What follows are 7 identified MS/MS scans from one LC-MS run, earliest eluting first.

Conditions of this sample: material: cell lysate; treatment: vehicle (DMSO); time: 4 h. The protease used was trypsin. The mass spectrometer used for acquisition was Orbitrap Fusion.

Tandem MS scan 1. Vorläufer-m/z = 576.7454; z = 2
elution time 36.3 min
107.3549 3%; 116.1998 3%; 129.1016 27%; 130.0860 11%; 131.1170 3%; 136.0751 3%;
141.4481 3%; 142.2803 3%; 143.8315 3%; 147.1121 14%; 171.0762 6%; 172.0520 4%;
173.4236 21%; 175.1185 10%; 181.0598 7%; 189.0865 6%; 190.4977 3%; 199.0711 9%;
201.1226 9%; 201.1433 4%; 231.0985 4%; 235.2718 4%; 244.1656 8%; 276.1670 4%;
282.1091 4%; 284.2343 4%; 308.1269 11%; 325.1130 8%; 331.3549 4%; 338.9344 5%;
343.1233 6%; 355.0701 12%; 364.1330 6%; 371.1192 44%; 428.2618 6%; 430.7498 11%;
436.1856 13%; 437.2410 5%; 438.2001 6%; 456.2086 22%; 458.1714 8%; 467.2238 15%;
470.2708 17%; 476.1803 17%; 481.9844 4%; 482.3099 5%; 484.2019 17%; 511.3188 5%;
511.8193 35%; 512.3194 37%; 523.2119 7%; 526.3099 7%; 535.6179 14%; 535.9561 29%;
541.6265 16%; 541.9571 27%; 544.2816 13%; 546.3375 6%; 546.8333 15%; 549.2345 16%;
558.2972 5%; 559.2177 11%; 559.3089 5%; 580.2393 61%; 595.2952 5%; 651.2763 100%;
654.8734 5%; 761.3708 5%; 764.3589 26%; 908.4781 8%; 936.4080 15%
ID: ESGDIAGSGAC[+58.0055]K (90%)
Protein match: Phosphate propanoyltransferase (CLOSTASPAR_02636, C0D055) | Protein positions: 89-100 | Precursor neutral mass: 1151.476 Da
Peak identities: 129.1016 y1-18, 130.0860 y1-17, 147.1121 y1, 189.0865 a2, 199.0711 b2-18, 282.1091 y6-17^2+, 308.1269 y2, 371.1192 b4-18, 436.1856 y4, 484.2019 b5-18, 523.2119 y5, 580.2393 y6, 651.2763 y7, 764.3589 y8, 936.4080 y10

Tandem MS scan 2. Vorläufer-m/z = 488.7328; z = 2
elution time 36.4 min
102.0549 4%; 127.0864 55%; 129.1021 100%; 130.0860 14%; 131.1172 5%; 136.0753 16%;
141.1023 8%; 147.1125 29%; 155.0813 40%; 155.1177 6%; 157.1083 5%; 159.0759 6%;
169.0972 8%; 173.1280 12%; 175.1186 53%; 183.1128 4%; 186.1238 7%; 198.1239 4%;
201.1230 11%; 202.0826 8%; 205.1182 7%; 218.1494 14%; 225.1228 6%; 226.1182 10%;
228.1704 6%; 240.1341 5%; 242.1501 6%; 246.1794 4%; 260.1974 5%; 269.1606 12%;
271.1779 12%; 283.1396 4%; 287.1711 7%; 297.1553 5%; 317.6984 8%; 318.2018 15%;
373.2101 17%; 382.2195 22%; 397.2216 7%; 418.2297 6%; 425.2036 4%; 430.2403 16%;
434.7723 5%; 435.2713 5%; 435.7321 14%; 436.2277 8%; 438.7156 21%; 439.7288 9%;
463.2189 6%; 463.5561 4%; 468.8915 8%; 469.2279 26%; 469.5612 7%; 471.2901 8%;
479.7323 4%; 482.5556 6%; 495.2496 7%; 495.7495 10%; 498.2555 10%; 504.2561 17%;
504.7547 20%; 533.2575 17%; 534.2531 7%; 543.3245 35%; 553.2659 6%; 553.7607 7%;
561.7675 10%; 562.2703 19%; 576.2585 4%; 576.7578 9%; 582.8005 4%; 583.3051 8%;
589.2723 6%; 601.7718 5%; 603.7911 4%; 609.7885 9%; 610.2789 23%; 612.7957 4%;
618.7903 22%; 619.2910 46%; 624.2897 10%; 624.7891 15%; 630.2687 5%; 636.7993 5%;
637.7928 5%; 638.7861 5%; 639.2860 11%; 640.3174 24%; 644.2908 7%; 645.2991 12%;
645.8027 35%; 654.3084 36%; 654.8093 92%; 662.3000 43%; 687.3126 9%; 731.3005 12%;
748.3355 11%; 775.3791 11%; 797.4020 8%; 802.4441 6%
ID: GGSLEDAEAK (90%)
PTMs: none | Error: +0.1 ppm | Protein match: Phosphoglucomutase (CLOSTASPAR_06745, C0DBT8) | Protein positions: 497-506 | Precursor neutral mass: 975.451 Da | Residues whose order the peaks leave open: G1-S3
Peak identities: 102.0549 immonium E, 129.1021 y1-18, 130.0860 y1-17, 147.1125 y1, 201.1230 y2-17, 202.0826 b3, 218.1494 y2, 297.1553 b4-18, 418.2297 y4, 479.7323 prec-18^2+, 533.2575 y5, 630.2687 b7, 644.2908 y6-18, 662.3000 y6, 775.3791 y7

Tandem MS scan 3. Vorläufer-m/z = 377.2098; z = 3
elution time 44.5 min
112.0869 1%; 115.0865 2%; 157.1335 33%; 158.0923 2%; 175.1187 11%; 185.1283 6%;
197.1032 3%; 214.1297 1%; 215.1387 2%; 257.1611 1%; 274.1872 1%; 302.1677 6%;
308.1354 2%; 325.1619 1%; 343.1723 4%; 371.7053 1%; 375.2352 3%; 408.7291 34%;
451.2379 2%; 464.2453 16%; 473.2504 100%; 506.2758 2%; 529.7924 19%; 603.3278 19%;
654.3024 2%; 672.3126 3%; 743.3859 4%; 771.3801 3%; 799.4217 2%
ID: ALEGRPMTVR (99%)
PTMs: none | Error: +0.2 ppm | Precursor neutral mass: 1128.608 Da | Residues whose order the peaks leave open: G4-R5
Peak identities: 112.0869 immonium R-17, 157.1335 a2, 158.0923 y1-17, 175.1187 y1, 185.1283 b2, 214.1297 GR internal, 257.1611 y2-17, 274.1872 y2, 302.1677 y5^2+, 325.1619 EGR-18 internal, 343.1723 EGR internal, 371.7053 y6-17^2+, 375.2352 y3, 408.7291 y7^2+, 464.2453 y8-18^2+, 473.2504 y8^2+, 506.2758 y4, 529.7924 y9^2+, 603.3278 y5, 799.4217 y7-17

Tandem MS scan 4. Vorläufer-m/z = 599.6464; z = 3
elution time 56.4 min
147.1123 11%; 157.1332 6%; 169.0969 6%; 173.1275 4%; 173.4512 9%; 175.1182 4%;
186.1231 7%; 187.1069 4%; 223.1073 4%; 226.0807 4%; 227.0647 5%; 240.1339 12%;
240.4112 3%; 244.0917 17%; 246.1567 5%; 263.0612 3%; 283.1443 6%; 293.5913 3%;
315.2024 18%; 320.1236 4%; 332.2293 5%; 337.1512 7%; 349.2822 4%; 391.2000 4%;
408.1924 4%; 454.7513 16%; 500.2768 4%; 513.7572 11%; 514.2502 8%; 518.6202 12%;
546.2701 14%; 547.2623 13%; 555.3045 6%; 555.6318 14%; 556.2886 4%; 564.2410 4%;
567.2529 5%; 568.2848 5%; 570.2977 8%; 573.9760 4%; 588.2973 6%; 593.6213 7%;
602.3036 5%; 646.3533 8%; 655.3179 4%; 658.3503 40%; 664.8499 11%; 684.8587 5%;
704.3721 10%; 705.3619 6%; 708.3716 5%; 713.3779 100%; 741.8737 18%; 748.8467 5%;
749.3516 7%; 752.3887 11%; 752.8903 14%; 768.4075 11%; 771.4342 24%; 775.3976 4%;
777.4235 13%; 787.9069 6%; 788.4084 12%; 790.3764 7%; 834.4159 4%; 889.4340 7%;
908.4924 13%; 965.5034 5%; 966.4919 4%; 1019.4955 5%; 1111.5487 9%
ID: DQKPTGYVHLGTANPAK (99%)
PTMs: none | Error: -2.4 ppm | Protein match: PAS domain S-box protein (CLOSTASPAR_04945, C0D6P8) | Protein positions: 609-625 | Precursor neutral mass: 1795.917 Da | Residues whose order the peaks leave open: D1-Q2, T5-Y7, G11-T12, A13-N14, P15-A16
Peak identities: 147.1123 y1, 169.0969 PA internal, 226.0807 b2-18, 227.0647 b2-17, 244.0917 b2, 315.2024 y3, 454.7513 y9^2+, 500.2768 y5, 513.7572 b9^2+, 518.6202 y15^3+, 655.3179 PTGYVH internal, 658.3503 y7, 664.8499 y13^2+, 704.3721 y14-18^2+, 713.3779 y14^2+, 741.8737 b14^2+, 768.4075 y15-18^2+, 771.4342 y8, 777.4235 y15^2+, 790.3764 b7, 889.4340 b8, 908.4924 y9

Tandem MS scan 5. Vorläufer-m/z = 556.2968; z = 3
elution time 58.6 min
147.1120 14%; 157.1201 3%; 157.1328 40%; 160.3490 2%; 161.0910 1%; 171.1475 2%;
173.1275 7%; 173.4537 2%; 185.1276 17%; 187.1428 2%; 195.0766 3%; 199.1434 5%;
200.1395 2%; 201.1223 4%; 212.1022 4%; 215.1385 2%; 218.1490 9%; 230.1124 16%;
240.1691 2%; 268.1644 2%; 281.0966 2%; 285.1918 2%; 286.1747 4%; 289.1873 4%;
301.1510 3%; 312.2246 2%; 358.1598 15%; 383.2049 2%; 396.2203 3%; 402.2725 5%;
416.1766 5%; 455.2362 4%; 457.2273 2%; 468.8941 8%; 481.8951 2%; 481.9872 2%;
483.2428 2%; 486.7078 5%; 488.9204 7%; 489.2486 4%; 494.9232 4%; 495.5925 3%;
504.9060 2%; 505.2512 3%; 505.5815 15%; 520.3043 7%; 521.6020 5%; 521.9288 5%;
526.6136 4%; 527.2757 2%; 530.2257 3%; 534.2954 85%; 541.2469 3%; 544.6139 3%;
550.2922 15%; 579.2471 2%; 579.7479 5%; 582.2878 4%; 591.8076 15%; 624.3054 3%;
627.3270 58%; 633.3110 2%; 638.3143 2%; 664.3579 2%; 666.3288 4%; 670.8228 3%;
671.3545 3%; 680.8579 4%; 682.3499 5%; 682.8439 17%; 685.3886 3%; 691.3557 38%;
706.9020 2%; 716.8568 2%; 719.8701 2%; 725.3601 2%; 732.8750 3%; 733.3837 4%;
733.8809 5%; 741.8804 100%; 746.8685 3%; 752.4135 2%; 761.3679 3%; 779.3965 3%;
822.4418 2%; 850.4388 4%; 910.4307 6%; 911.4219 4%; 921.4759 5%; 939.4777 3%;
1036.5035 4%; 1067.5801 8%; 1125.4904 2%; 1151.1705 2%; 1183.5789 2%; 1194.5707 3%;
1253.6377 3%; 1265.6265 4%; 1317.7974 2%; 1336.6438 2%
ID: ALTQADPERGPELAAK (99%)
PTMs: none | Error: -0.0 ppm | Protein match: SIS domain protein (CLOSTASPAR_05578, C0D8I0) | Protein positions: 77-92 | Precursor neutral mass: 1665.869 Da | Residues whose order the peaks leave open: A1-L2, P7-R9, G10-E12
Peak identities: 147.1120 y1, 157.1328 a2, 185.1276 b2, 187.1428 LT-28 internal, 200.1395 y2-18, 201.1223 y2-17, 212.1022 TQ-18 internal, 215.1385 LT internal, 218.1490 y2, 230.1124 TQ internal, 268.1644 b3-18, 286.1747 b3, 289.1873 y3, 301.1510 TQA internal, 383.2049 PER internal, 396.2203 b4-18, 402.2725 y4, 416.1766 TQAD internal, 483.2428 b9-17^2+, 494.9232 y14^3+, 534.2954 y10^2+, 550.2922 prec-18^3+, 582.2878 b6-18, 591.8076 y11^2+, 624.3054 b12-18^2+, 627.3270 y12^2+, 633.3110 b12^2+, 680.8579 b13-18^2+, 682.3499 y13-18^2+, 682.8439 y13-17^2+, 685.3886 y7, 691.3557 y13^2+, 716.8568 b14-17^2+, 725.3601 b14^2+, 732.8750 y14-18^2+, 741.8804 y14^2+, 1067.5801 y10, 1253.6377 y12, 1265.6265 b12

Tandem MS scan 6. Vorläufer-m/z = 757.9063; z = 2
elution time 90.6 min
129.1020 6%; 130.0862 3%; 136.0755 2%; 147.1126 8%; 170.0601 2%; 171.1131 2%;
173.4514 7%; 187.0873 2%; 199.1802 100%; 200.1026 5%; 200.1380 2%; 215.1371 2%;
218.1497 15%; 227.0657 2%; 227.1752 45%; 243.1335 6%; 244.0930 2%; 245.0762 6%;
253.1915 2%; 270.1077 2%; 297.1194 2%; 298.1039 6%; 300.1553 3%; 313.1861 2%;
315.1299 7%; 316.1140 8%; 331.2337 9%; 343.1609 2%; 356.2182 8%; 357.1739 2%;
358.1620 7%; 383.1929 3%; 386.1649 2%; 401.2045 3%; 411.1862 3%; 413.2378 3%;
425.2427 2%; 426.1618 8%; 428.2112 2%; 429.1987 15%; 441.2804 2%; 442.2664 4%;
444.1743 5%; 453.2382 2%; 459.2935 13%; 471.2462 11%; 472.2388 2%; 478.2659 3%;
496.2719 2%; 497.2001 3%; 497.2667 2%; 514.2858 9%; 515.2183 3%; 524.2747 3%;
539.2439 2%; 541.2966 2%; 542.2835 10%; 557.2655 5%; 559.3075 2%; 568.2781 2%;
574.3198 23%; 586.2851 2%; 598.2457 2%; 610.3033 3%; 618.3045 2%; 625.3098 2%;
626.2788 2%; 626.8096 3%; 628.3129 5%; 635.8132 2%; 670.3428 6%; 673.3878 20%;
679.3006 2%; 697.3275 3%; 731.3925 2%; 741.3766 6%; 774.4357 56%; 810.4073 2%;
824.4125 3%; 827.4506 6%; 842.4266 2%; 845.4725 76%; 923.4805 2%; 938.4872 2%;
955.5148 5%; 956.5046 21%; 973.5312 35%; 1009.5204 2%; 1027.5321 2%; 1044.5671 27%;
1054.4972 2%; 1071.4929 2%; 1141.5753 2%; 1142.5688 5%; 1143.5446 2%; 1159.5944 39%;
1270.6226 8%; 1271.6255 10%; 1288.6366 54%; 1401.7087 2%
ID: LIEDAQATVDQIAK (99%)
PTMs: none | Error: -0.5 ppm | Protein match: DNA-directed RNA polymerase subunit beta' (rpoC, A0ABV1D724) | Protein positions: 659-672 | Precursor neutral mass: 1513.798 Da | Residues whose order the peaks leave open: none
Peak identities: 129.1020 y1-18, 130.0862 y1-17, 147.1126 y1, 199.1802 a2, 200.1026 AQ internal, 200.1380 y2-18, 215.1371 IE-28 internal, 218.1497 y2, 227.0657 ED-18 internal, 227.1752 b2, 243.1335 IE internal, 244.0930 DQ internal, 245.0762 ED internal, 298.1039 EDA-18 internal, 313.1861 QIA internal, 315.1299 DAQ internal, 316.1140 EDA internal, 331.2337 y3, 343.1609 VDQ internal, 356.2182 b3, 357.1739 DQI internal, 358.1620 IED internal, 386.1649 DAQA internal, 428.2112 DQIA internal, 429.1987 IEDA internal, 441.2804 y4-18, 442.2664 y4-17, 444.1743 EDAQ internal, 453.2382 b4-18, 459.2935 y4, 471.2462 b4, 478.2659 y9-18^2+, 514.2858 a5, 524.2747 b5-18, 542.2835 b5, 574.3198 y5, 635.8132 y12-18^2+, 670.3428 b6, 673.3878 y6, 741.3766 b7, 774.4357 y7, 824.4125 b8-18, 842.4266 b8, 845.4725 y8, 923.4805 b9-18, 955.5148 y9-18, 956.5046 y9-17, 973.5312 y9, 1027.5321 y10-17, 1044.5671 y10, 1141.5753 y11-18, 1142.5688 y11-17, 1159.5944 y11, 1270.6226 y12-18, 1271.6255 y12-18 M+1, 1288.6366 y12

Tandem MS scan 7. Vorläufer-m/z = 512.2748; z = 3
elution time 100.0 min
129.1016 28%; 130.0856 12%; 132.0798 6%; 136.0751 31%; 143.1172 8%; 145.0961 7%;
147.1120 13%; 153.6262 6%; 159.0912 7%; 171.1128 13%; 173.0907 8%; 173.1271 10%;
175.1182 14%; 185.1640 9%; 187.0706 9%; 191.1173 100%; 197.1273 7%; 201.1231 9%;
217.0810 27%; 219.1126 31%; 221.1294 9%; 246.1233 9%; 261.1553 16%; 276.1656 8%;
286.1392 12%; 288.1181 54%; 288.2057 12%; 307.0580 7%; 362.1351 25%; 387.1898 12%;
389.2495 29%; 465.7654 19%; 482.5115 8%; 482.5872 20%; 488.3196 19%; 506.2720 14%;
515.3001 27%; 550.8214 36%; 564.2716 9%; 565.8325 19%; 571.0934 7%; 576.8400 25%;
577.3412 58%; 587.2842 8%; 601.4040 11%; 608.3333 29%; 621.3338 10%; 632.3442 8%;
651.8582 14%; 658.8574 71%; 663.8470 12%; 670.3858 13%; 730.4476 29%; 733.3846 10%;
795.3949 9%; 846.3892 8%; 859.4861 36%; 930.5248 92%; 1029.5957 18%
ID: AFTDAVAEELVKGGK (99%)
PTMs: none | Error: -0.8 ppm | Precursor neutral mass: 1533.803 Da | Residues whose order the peaks leave open: A1-F2
Peak identities: 129.1016 y1-18, 130.0856 y1-17, 143.1172 AV-28 internal, 147.1120 y1, 171.1128 AV internal, 187.0706 DA internal, 191.1173 a2, 217.0810 TD internal, 219.1126 b2, 261.1553 y3, 286.1392 DAV internal, 288.1181 TDA internal, 387.1898 TDAV internal, 389.2495 y4, 465.7654 y9^2+, 488.3196 y5, 506.2720 prec-18^3+, 515.3001 y10^2+, 550.8214 y11^2+, 587.2842 b6-18, 601.4040 y6, 608.3333 y12^2+, 658.8574 y13^2+, 730.4476 y7, 859.4861 y8, 930.5248 y9, 1029.5957 y10